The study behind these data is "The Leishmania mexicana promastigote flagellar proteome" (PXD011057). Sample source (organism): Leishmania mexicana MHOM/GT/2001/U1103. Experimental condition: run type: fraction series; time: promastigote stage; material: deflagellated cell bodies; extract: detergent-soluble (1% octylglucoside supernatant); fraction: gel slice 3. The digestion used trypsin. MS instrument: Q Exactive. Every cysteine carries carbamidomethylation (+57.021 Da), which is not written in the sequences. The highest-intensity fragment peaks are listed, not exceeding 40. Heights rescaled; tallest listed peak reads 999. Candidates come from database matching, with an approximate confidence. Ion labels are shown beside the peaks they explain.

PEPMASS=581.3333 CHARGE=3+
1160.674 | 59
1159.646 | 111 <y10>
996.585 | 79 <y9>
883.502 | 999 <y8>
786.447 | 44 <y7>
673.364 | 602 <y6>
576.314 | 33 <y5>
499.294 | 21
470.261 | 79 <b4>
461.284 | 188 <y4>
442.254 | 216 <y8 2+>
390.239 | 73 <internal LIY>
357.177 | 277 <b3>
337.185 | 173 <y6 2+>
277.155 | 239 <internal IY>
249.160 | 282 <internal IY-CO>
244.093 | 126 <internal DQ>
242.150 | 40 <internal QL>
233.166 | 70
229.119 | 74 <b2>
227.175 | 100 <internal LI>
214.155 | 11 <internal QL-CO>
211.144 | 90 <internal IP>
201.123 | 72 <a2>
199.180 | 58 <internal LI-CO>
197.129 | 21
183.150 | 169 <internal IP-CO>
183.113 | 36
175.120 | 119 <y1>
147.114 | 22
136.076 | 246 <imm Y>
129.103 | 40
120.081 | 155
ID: LDQLIYIPLPDKASR, 99%
Share of listed intensity explained: 91%
Bond coverage: 11 of 14
Measured neutral mass: 1740.978 Da
Residues whose order the peaks leave open: L1-D2, K12-S14